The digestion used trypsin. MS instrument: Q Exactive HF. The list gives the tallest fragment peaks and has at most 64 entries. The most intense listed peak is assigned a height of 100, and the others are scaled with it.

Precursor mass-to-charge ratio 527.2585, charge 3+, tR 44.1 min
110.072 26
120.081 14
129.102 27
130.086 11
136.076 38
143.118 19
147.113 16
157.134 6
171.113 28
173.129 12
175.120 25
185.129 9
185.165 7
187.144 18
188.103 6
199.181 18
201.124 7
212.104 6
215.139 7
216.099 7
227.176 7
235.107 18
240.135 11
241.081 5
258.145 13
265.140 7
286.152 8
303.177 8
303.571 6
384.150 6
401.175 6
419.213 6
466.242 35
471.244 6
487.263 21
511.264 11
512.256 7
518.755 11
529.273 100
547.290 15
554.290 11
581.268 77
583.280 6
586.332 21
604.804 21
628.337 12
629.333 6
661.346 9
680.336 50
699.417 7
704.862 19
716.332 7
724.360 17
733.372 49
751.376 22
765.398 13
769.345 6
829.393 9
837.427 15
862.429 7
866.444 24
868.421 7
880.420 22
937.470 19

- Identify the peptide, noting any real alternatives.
  ILDETQEAVDYQR
Reliability: 99%

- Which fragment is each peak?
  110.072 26 ?
120.081 14 ?
129.102 27 ?
130.086 11 ?
136.076 38 immonium Y
143.118 19 ?
147.113 16 ?
157.134 6 ?
171.113 28 ?
173.129 12 ?
175.120 25 y(1)
185.129 9 ?
185.165 7 ?
187.144 18 ?
188.103 6 ?
199.181 18 a(2)
201.124 7 ?
212.104 6 ?
215.139 7 ?
216.099 7 ?
227.176 7 b(2)
235.107 18 ?
240.135 11 ?
241.081 5 ?
258.145 13 ?
265.140 7 ?
286.152 8 y(2)-NH3
303.177 8 y(2)
303.571 6 ?
384.150 6 ?
401.175 6 ?
419.213 6 ?
466.242 35 y(3)
471.244 6 b(4)
487.263 21 ?
511.264 11 ?
512.256 7 ?
518.755 11 ?
529.273 100 ?
547.290 15 ?
554.290 11 b(5)-H2O
581.268 77 y(4)
583.280 6 ?
586.332 21 ?
604.804 21 ?
628.337 12 ?
629.333 6 ?
661.346 9 ?
680.336 50 y(5)
699.417 7 ?
704.862 19 ?
716.332 7 ?
724.360 17 ?
733.372 49 y(6)-H2O
751.376 22 y(6)
765.398 13 ?
769.345 6 ?
829.393 9 b(7)
837.427 15 ?
862.429 7 ?
866.444 24 ?
868.421 7 ?
880.420 22 y(7)
937.470 19 ?
Apparently also in the isolation window: IGSLDNITHVPGGGNK [z=3] - y(1) 147.113, b(2) 171.113, b(3) 258.145, y(6) 529.273, y(7) 628.337, y(8) 765.398, y(9) 866.444